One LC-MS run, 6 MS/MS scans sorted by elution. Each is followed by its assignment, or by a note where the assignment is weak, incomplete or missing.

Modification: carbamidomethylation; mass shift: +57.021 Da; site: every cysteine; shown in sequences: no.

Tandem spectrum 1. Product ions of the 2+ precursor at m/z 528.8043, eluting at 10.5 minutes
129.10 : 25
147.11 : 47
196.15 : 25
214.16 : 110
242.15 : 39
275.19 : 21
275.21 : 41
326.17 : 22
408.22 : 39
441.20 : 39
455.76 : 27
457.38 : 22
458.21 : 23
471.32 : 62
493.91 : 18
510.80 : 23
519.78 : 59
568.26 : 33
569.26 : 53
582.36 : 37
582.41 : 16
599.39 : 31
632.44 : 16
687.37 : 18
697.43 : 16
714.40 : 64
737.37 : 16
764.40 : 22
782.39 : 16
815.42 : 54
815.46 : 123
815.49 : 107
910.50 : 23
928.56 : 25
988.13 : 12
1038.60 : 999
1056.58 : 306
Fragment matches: y1 at 147.11 | y2 at 275.21 | y4 at 471.32 | y5 at 599.39 | y6 at 714.40 | y7 at 815.46 | y7^2 at 408.22 | y8 at 928.56 | b2 at 242.15 | b4 at 458.21 | b7 at 782.39 | b8 at 910.50 | b8^2 at 455.76 | y1-H2O at 129.10 | y5-NH3 at 582.36 | b3-NH3 at 326.17 | b4-NH3 at 441.20 | b5-H2O at 568.26 | b5-NH3 at 569.26 | b7-H2O at 764.40 | a2 at 214.16
Likeliest peptide: QITDQPVKK
Conf.: 98%
Explained intensity: 34%
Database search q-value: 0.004

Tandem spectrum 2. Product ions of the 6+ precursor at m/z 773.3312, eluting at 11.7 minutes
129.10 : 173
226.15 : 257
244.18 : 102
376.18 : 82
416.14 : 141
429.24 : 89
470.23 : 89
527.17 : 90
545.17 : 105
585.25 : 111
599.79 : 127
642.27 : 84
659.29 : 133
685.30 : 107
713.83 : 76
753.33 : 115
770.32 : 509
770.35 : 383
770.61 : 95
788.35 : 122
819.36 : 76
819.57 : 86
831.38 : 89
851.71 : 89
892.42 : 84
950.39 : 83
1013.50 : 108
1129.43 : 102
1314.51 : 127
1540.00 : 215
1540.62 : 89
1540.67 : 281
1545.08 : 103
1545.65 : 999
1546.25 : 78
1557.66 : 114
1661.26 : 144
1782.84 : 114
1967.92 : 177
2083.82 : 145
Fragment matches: no assignments
Likeliest peptide: unknown

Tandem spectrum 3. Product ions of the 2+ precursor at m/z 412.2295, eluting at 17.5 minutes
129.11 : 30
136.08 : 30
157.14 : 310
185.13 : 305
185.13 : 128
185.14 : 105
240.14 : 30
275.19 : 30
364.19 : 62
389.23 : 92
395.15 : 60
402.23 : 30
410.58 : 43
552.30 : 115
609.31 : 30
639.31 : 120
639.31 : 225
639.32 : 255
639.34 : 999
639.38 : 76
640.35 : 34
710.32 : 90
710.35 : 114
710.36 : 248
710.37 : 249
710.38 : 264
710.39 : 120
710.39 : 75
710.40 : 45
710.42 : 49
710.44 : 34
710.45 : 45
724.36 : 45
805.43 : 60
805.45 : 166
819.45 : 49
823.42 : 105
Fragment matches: y3 at 389.23 | y4 at 552.30 | y5 at 639.34 | y6 at 710.37 | b2 at 185.13 | a2 at 157.14 | Y immonium at 136.08 | y5 iso1 at 640.35
Likeliest peptide: LASYLEK
Conf.: 85%
Explained intensity: 44%
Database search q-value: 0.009

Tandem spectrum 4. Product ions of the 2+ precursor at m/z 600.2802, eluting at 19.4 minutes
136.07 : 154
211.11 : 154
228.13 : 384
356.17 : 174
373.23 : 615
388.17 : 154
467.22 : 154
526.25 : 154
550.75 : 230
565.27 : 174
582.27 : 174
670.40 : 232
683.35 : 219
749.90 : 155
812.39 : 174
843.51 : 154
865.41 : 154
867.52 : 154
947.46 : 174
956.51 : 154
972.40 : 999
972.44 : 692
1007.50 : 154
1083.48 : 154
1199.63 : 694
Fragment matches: y3 at 373.23 | y5 at 683.35 | y6 at 812.39 | y7 at 972.44 | y8^2 at 550.75 | b2 at 228.13 | b3 at 388.17 | b2-NH3 at 211.11
Likeliest peptide: VQCEFYPTR
Conf.: 95%
Explained intensity: 39%
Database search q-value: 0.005

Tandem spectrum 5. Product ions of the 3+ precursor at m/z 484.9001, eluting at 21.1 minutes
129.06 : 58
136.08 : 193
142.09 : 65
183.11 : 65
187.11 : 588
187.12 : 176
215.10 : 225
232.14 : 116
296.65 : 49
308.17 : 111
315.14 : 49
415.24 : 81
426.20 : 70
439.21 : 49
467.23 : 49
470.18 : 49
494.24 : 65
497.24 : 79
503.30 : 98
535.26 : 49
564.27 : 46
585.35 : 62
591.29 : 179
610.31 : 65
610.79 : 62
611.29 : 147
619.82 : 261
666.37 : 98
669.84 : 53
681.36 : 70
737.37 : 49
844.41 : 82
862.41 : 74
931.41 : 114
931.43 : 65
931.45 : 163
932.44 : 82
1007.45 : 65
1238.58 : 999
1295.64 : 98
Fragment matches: y2 at 232.14 | y4 at 494.24 | y5 at 591.29 | y8 at 931.43 | y11 at 1238.58 | y11^2 at 619.82 | b2 at 215.10 | b8 at 862.41 | b11^2 at 611.29 | y11-H2O^2 at 610.79 | b8-H2O at 844.41 | a2 at 187.11 | int(GLH) at 308.17
Likeliest peptide: DVGLHPNEPFDGR
Conf.: 65%

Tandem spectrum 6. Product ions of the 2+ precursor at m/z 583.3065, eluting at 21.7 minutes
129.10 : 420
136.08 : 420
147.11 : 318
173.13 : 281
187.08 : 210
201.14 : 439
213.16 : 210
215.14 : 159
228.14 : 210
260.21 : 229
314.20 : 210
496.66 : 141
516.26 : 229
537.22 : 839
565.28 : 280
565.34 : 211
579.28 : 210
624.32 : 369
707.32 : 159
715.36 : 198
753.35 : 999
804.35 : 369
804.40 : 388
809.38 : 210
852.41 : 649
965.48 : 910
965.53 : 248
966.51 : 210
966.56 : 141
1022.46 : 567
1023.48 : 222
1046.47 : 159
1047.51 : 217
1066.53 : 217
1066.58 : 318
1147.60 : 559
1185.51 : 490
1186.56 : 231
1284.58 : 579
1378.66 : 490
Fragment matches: y1 at 147.11 | y5 at 624.32 | y6 at 753.35 | y7 at 852.41 | y8 at 965.48 | y9 at 1066.53 | b3 at 314.20 | y1-H2O at 129.10 | a2 at 173.13
Likeliest peptide: VTIVESNEFK
Conf.: 95%
Explained intensity: 31%
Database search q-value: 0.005

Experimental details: Taxon: Opisthorchis viverrini. Recorded for this sample: material: 120k extracellular vesicles from adult worm excretory/secretory products; medium: RPMI 1640 with 1% glucose; extract: intravesicular cargo proteins (sonication release); fraction: gel slice 1. The sample was digested using trypsin. The measurements were made on TripleTOF 6600.